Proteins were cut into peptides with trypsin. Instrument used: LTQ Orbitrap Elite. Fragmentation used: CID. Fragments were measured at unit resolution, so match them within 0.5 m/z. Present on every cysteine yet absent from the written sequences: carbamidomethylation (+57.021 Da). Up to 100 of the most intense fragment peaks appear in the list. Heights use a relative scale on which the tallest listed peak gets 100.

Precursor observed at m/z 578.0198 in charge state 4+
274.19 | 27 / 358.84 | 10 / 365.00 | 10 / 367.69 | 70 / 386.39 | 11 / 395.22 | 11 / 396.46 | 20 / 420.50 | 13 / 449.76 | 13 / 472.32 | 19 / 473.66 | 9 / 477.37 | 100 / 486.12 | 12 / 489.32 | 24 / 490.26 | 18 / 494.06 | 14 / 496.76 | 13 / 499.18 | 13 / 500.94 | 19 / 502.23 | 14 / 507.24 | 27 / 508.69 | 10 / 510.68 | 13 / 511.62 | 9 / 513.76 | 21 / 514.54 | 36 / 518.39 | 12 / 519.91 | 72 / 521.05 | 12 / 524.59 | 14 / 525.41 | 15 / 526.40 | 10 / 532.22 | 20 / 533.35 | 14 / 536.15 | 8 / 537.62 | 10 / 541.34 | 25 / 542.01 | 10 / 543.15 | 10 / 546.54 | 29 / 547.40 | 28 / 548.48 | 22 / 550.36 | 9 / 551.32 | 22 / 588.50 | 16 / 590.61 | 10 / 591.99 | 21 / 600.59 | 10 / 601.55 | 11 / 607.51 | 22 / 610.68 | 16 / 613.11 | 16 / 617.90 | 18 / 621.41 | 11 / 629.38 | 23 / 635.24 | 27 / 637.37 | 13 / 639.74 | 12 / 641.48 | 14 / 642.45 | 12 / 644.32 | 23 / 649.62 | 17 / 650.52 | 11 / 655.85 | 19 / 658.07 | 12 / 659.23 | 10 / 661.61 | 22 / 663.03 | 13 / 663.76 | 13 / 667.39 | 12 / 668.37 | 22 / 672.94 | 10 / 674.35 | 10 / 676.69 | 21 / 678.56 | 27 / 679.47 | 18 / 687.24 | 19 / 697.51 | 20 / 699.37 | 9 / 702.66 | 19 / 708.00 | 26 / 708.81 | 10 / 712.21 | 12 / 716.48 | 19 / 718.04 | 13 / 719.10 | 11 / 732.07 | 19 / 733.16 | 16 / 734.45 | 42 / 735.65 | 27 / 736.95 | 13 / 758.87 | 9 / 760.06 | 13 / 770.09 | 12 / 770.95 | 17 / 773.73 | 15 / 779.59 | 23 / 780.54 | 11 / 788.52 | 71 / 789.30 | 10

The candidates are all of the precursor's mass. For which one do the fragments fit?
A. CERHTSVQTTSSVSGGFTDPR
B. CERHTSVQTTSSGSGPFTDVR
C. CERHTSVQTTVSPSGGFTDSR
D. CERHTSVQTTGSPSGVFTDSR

Choice B, CERHTSVQTTSSGSGPFTDVR.

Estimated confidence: very high, 99%
Fragment matches: 274.19 [y2+], 367.69 [y6++], 637.37 [y5+], 734.45 [y6+], 760.06 [b14++], 770.09 [y15++], 788.52 [b15++]